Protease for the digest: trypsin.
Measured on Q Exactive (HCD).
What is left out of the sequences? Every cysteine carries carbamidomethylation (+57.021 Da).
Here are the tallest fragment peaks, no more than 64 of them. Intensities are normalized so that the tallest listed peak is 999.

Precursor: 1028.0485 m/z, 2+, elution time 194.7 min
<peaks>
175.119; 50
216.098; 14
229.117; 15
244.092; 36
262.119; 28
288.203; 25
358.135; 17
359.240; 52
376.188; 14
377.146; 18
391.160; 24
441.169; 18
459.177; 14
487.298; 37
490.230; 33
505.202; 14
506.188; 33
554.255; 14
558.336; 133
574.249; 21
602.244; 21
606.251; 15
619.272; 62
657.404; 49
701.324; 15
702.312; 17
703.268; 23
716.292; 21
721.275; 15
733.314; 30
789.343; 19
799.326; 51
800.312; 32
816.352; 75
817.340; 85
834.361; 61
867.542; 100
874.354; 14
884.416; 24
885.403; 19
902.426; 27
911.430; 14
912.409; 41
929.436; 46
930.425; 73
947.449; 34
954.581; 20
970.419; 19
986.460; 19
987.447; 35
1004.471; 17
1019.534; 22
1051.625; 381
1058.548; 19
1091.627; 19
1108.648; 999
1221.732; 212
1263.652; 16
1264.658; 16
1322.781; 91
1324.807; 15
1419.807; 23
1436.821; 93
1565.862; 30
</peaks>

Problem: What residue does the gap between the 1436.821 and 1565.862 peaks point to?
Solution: The spacing comes out at 129.041. That corresponds to glutamate (E), residue mass 129.043.

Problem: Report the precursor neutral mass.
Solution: 2054.082 Da, from (m/z − 1.00728) × 2.

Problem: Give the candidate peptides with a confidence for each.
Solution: LDFNENTIGPSPLVAQALR (99%)

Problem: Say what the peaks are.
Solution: 1108.648 y11; 1051.625 y10; 1221.732 y12; 558.336 y5; 867.542 y8; 1436.821 y14; 1322.781 y13; 817.340 b7-NH3; 816.352 b7-H2O; 930.425 b8-NH3; 619.272 b5; 834.361 b7; 359.240 y3; 175.119 y1; 657.404 y6; 929.436 b8-H2O; 487.298 y4; 244.092 int(NE); 987.447 b9-NH3; 947.449 b8; 490.230 b4; 506.188 int(DFNE); 1565.862 y15; 733.314 b6; 262.119 int(FN); 288.203 y2; 391.160 int(FNE); 1419.807 y14-NH3; 1019.534 p-NH3²⁺; 716.292 b6-NH3; 602.244 b5-NH3; 954.581 y9; 1091.627 y11-NH3; 986.460 b9-H2O; 377.146 int(DFN); 1004.471 b9; 358.135 int(NEN); 229.117 b2; 505.202 int(FNEN); 216.098 int(NT); 376.188 b3

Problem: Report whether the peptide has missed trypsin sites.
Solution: No missed cleavages.

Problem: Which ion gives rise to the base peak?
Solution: At m/z 1108.648: y11, corresponding to the last 11 residues (GPSPLVAQALR), charge 1+.

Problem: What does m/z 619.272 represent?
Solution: m/z 619.272 corresponds to b5, i.e. the first 5 residues (LDFNE), charge 1+.